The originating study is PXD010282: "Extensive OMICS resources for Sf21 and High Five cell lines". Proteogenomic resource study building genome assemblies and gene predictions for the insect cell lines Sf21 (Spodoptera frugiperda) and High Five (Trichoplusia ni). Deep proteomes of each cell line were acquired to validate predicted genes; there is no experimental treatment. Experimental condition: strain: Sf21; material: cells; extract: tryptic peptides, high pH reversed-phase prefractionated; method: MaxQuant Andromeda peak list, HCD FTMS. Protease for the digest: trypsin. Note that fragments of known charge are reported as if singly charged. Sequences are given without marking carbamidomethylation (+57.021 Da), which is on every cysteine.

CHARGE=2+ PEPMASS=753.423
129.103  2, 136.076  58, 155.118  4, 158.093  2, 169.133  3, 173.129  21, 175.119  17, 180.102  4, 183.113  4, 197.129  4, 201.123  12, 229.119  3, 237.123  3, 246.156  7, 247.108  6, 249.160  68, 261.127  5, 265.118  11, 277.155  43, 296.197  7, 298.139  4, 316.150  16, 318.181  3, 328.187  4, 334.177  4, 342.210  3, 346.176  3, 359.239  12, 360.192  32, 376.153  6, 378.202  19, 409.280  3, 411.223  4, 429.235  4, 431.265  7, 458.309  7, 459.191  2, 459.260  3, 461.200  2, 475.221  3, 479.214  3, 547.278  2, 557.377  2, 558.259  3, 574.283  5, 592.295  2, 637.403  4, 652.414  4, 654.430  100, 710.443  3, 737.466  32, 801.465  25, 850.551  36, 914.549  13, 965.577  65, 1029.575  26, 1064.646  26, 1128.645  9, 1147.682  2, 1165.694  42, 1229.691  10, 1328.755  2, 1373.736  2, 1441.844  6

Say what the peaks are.
y1 +R 175.119; y2 +A 246.156; y3 +L 359.239; y4 +V 458.309; y5 +V 557.377; y6 +P 654.430; y7 +M(+15.99) 801.465; y8 +L 914.549; y9 +D 1029.575; y10 +V 1128.645; y11 +T 1229.691; b2 +LY 277.155; b3 +T 378.202; b5 +VD 592.295; y1-NH3 158.093; y3-NH3 342.210; y6-NH3 637.403; y7-CH4SO 737.466; y8-CH4SO 850.551; y9-CH4SO 965.577; y10-CH4SO 1064.646; y11-CH4SO 1165.694; y12-CH4SO 1328.755; b3-H2O 360.192; b4-H2O 459.260; b5-H2O 574.283; a2 249.160; int PV-CO 169.133; int TV-CO 173.129; int TV-H2O 183.113; int PV 197.129; int TV 201.123; int DL 229.119; int YT-CO 237.123; int YT-H2O 247.108; int LM(+15.99) 261.127; int YT 265.118; int PVV 296.197; int TVD-H2O 298.139; int TVD 316.150; int VDL 328.187; int DLM(+15.99) 376.153; int PVVL 409.280; int TVDL 429.235; int VDLM(+15.99) 475.221; int YTVD 479.214; imm Y 136.076

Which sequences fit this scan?
LYTVDLM(+15.99)PVVLAR
Estimated confidence: confident